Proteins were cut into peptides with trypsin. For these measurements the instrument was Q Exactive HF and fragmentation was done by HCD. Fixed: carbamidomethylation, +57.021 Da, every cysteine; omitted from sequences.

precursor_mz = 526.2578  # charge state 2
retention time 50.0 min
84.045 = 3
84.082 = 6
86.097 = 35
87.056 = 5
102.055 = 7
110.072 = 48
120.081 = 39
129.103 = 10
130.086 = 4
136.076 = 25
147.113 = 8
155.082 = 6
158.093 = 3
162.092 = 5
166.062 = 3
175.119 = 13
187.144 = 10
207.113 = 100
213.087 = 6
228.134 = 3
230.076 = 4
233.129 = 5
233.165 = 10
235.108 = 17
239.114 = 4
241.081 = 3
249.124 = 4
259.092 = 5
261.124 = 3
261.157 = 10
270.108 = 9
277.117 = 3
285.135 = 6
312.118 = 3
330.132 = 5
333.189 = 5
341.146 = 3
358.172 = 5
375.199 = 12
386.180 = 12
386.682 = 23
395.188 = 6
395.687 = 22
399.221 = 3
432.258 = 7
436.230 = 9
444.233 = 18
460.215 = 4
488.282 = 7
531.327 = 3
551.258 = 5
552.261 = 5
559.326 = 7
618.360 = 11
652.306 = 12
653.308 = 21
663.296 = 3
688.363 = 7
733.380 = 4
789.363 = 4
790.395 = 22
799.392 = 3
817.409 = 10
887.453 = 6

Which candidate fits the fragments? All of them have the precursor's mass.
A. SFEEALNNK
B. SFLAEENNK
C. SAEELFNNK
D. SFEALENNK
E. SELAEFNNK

SFEEALNNK (A). Ion matches (b and y): 8 for A, 5 for B, 3 for C, 6 for D and 3 for E.

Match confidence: firm
Marked peaks:
* 147.113 = y1
* 261.157 = y2
* 375.199 = y3
* 488.282 = y4
* 559.326 = y5
* 688.363 = y6
* 817.409 = y7
* 235.108 = b2
* 129.103 = y1-H2O
* 130.086 = y1-NH3
* 358.172 = y3-NH3
* 799.392 = y7-H2O
* 207.113 = a2
* 312.118 = internal-EEA-H2O
* 330.132 = internal-EEA
* 84.045 = imm(E-H2O)
* 84.082 = imm(K-NH3)
* 86.097 = imm(L/I)
* 87.056 = imm(N)
* 102.055 = imm(E)
* 120.081 = imm(F)